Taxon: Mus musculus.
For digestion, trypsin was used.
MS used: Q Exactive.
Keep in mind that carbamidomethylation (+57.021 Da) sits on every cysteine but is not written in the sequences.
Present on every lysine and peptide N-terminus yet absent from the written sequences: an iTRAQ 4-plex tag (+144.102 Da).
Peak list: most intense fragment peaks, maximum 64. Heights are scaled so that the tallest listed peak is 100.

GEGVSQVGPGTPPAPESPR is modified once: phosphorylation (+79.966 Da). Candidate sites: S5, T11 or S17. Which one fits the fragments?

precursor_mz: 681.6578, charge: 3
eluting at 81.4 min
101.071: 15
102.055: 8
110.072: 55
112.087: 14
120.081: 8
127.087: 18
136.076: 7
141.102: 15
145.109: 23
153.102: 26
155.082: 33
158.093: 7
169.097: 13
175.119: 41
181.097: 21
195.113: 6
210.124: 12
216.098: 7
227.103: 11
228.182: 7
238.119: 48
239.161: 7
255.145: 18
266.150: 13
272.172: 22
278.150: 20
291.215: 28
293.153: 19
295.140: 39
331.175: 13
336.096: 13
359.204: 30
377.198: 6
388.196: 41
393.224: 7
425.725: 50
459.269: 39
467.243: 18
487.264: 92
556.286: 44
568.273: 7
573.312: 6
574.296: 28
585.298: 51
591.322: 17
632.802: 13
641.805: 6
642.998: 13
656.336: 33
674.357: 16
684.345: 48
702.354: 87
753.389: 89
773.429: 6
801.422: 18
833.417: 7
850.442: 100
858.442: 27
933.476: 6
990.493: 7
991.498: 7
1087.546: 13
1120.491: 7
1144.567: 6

GEGVSQVGPGT(ph)PPAPESPR, modified at T11. T11, not S5, is consistent with b5 at 574.296, b6 at 702.354 and b8 at 858.442. Fits T11, not S17: y5 at 585.298, y7 at 753.389 and y8 at 850.442.

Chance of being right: 0.99
Matched peaks:
101.07: Q immonium
102.06: E immonium
112.09: R-NH3 immonium
127.09: internal GP-CO
141.10: internal PA-CO
145.11: intact tag
155.08: internal GP
158.09: y1-NH3
169.10: internal PA
175.12: y1
195.11: internal PP
216.10: internal SQ
227.10: internal PE
255.15: y2-NH3
266.15: internal PPA
272.17: y2
293.15: y5(2+)
331.18: b2
336.10: internal PGT(ph)
359.20: y3
377.20: y7(2+)
388.20: b3
425.73: y8(2+)
459.27: a4
467.24: y9-H3PO4(2+)
487.26: b4
556.29: b5-H2O
568.27: y5-NH3
574.30: b5
585.30: y5
656.34: y6
674.36: a6
684.35: b6-H2O
702.35: b6
753.39: y7
773.43: a7
801.42: b7
833.42: y8-NH3
850.44: y8
858.44: b8
933.48: y9-H3PO4
990.49: y10-H3PO4
991.50: y10-H3PO4 13C
1087.55: y11-H3PO4
1144.57: y12-H3PO4